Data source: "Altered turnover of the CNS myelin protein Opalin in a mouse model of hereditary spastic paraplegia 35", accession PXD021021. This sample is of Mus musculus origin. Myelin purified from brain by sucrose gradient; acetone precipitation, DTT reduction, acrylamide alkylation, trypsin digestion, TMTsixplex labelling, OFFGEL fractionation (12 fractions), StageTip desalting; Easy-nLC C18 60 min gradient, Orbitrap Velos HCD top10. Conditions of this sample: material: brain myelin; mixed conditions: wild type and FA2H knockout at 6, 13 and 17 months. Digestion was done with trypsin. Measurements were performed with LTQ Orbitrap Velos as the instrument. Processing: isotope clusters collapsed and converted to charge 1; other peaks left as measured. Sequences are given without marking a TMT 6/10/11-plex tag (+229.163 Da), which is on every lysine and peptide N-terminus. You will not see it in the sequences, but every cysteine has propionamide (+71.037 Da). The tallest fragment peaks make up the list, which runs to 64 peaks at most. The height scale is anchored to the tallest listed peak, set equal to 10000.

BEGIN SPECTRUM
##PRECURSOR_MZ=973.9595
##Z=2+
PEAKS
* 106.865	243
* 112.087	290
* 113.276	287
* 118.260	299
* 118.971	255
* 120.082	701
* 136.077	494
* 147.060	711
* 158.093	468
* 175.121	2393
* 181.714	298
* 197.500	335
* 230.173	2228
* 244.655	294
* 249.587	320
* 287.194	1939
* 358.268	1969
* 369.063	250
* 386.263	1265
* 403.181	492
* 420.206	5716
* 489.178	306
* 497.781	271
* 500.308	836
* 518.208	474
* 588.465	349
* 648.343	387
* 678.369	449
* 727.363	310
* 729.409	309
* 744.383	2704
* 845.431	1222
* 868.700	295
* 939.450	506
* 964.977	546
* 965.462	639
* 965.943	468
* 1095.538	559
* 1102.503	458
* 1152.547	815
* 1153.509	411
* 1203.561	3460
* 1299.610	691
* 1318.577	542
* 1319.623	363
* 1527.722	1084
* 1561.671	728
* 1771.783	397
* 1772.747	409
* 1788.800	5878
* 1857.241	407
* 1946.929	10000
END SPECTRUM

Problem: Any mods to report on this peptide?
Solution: None.

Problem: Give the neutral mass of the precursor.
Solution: 1945.904 Da, i.e. (m/z − 1.00728) × 2.

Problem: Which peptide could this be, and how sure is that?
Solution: GVNEDTYSGFLDCAR
Reliability: 0.99

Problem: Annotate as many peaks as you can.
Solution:
112.087	imm(R-NH3)
120.082	imm(F)
136.077	imm(Y)
158.093	y1-NH3
175.121	y1
230.173	cleaved tag
287.194	b1
358.268	a2
386.263	b2
403.181	y3-NH3
420.206	y3
500.308	b3
518.208	y4-NH3
727.363	b5-NH3
744.383	b5
845.431	b6
939.450	y8
964.977	p-H2O(2+)
965.462	p-NH3(2+)
1095.538	b8
1102.503	y9
1152.547	b9
1203.561	y10
1299.610	b10
1318.577	y11
1527.722	b12
1561.671	y13
1946.929	p

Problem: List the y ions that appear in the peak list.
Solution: y1, y3, y8, y9, y10, y11 and y13.

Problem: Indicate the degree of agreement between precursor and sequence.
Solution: From the calculated m/z, 973.9594, an error of +0.1 ppm follows.